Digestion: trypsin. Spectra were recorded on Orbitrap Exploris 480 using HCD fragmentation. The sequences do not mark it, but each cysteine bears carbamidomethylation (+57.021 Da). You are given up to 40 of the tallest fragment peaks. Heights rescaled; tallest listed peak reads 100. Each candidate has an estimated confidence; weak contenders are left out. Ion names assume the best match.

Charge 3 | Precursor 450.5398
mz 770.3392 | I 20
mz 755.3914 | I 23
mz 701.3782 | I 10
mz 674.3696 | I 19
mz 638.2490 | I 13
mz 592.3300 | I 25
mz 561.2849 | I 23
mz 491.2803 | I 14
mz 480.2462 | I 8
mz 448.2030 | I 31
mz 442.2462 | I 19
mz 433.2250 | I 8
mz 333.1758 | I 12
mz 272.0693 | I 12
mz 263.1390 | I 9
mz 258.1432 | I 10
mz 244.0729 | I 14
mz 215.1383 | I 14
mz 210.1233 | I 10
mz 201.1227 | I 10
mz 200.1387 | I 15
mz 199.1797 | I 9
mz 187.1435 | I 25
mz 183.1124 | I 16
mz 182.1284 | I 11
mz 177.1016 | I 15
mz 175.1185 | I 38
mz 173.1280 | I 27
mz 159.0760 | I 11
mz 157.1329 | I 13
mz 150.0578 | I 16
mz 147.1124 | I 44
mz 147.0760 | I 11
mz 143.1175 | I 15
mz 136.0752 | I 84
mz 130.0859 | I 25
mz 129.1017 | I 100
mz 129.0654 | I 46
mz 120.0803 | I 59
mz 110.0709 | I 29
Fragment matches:
147.11,y1 +K
491.28,y4 +SKE
592.33,y5 +T
755.39,y6 +Y
480.25,y8^2 +GF
129.10,y1-H2O
130.09,y1-NH3
258.14,y2-H2O
272.07,b2-H2O
120.08,imm. F
136.08,imm. Y
Potential peptides:
1. ECTGFYTSKEK [0.99]
Mods: only the fixed ones
Chemical formula: C58H88N14O21S
Monoisotopic mass: 1348.5969 Da
Backbone bonds with an ion: 5 of 10
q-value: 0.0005
Termini: one end was not made by the enzyme